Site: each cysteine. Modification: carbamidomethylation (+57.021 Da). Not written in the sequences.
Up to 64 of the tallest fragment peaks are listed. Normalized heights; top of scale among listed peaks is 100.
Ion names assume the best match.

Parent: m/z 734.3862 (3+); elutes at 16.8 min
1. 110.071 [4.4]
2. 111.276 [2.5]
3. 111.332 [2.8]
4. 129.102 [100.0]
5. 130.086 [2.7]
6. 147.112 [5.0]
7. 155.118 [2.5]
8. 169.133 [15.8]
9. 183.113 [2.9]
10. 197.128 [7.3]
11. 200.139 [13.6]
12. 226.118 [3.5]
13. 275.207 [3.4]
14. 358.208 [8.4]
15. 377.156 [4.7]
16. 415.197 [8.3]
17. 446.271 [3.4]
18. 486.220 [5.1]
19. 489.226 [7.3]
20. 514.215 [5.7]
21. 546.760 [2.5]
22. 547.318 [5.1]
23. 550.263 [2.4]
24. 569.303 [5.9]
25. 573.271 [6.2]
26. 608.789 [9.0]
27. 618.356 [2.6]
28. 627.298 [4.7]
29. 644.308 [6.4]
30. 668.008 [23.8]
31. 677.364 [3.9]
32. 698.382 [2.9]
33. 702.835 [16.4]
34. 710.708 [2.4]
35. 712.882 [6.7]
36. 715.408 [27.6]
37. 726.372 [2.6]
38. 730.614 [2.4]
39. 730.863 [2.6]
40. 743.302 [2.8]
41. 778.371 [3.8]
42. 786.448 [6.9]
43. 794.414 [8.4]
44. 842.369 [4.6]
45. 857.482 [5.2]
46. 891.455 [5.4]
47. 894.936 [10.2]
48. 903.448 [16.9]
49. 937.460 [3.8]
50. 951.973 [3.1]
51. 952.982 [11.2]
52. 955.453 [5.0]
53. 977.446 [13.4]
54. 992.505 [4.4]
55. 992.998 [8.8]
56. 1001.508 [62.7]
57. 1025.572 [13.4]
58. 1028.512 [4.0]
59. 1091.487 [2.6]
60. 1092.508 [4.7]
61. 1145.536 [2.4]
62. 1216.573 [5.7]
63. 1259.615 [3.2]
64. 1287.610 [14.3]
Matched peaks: {"129.102": "y1-H2O", "130.086": "y1-NH3", "147.112": "y1", "169.133": "int. PV-CO", "183.113": "b2-NH3", "197.128": "int. PV", "200.139": "b2", "275.207": "y2", "358.208": "y7^2", "415.197": "int. PVW[Dioxidation]", "446.271": "y4", "547.318": "y5", "569.303": "int. PATGNK", "618.356": "y6", "668.008": "y19^3", "677.364": "y14^2", "698.382": "y7-NH3", "710.708": "y20^3", "712.882": "y15^2", "715.408": "y7", "786.448": "y8", "794.414": "y16^2", "857.482": "y9", "894.936": "y17-NH3^2", "903.448": "y17^2", "952.982": "y18^2", "955.453": "b19-NH3^2", "992.505": "y19-H2O^2", "992.998": "y19-NH3^2", "1001.508": "y19^2", "1025.572": "y11"}
Best hit: AKPVW[Dioxidation]YAGRDPAAAPATGNKK (good, 90%)
Theoretical neutral mass: 2200.1389 Da; Precursor mass error: -1.0 ppm; Share of listed intensity explained: 71%; Bond coverage: 16 of 20; From protein: 2-oxoglutarate dehydrogenase complex component E1 (OGDH, Q02218); Stretches of unproven order: G8-D10, P11-A12, G18-N19

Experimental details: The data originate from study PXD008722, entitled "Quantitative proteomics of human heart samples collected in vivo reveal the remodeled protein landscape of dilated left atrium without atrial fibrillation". The sample is from Homo sapiens. Sample conditions: material: right atrium biopsy; clinical group: mitral valve regurgitation; fraction: 4. The protease used was trypsin. The instrument was Q Exactive, and the fragmentation method was HCD.